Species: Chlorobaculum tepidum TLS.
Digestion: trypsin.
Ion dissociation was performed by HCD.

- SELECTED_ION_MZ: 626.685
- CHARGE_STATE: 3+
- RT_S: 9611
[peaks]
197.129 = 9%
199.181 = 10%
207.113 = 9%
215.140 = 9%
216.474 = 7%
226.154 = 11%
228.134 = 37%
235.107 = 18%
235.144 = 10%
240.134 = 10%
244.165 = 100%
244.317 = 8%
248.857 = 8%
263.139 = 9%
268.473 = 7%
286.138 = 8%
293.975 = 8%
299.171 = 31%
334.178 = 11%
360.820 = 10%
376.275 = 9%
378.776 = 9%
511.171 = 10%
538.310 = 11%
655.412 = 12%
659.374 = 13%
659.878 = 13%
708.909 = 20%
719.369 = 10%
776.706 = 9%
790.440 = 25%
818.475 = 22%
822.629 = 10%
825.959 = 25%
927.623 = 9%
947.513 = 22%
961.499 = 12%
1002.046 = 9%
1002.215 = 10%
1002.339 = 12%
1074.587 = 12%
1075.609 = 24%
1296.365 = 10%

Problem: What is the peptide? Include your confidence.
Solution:
1) GGIAYVLEKEYGIQIPK	very high

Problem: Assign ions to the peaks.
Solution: 244.165 y2 +PK | 655.412 y6 | 818.475 y7 +Y | 947.513 y8 +E | 1075.609 y9 +K | 538.310 y9++ | 659.374 y11++ +LE | 708.909 y12++ +V | 790.440 y13++ +Y | 825.959 y14++ +A | 228.134 b3 +GGI | 299.171 b4 +A | 226.154 y2-H2O | 207.113 int AY-CO | 235.107 int AY | 235.144 int YV-CO | 263.139 int YV | 334.178 int AYV | 659.878 y11++ isotope

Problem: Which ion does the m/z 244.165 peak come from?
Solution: The peak at m/z 244.165 is the ion y2, which here means the last 2 residues (PK), charge 1+.

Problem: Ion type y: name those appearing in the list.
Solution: y2, y6, y7, y8, y9, y11, y12, y13 and y14.

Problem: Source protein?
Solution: 2-isopropylmalate synthase (leuA-2, Q8KAP9), residues 386 to 402.